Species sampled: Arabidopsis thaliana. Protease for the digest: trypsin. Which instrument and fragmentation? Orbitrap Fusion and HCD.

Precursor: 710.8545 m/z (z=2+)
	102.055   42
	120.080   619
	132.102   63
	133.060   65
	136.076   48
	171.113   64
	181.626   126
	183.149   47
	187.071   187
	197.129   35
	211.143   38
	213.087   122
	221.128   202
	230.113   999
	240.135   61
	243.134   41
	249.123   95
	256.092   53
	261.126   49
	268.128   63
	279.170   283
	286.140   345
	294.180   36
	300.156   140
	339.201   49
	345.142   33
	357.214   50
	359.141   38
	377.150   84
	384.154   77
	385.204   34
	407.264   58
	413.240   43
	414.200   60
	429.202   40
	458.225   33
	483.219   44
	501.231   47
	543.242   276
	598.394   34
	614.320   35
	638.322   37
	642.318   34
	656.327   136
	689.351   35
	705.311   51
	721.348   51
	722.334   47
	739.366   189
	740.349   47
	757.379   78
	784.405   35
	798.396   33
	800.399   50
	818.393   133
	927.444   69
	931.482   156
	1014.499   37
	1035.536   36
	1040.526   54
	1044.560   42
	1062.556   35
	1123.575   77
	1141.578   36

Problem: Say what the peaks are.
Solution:
133.06  y1
230.11  y2
377.15  y3
171.11  b2
300.16  b3
413.24  b4
818.39  b7
931.48  b8
1044.56  b9
213.09  y2-NH3
359.14  y3-H2O
102.06  imm. E
120.08  imm. F

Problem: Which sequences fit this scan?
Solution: LGEIEEFILM(+15.99)PN
Probability correct: 99%
Runners-up: none in contention

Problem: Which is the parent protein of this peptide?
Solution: Clathrin heavy chain 1 (CHC1, Q0WNJ6), residues 1197 to 1208 (not unique: other genes encoding it, 3).

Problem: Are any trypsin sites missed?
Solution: Count: 0.

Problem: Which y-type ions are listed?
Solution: y1, y2 and y3.